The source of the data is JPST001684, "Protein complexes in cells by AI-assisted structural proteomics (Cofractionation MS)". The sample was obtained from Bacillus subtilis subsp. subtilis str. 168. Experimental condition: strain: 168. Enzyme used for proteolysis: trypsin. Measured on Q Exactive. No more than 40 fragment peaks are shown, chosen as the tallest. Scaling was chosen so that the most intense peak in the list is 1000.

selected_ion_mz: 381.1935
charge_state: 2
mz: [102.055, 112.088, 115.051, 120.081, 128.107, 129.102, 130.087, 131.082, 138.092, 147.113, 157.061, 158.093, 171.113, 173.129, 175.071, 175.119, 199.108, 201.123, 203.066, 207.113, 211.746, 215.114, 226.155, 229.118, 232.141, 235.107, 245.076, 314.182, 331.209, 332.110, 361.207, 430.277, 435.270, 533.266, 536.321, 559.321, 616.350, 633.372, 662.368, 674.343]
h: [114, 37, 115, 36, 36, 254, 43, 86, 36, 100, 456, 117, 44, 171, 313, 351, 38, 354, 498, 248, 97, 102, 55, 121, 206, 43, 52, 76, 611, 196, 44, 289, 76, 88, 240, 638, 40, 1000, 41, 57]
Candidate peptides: no peptide assigned
Measured neutral mass: 760.372 Da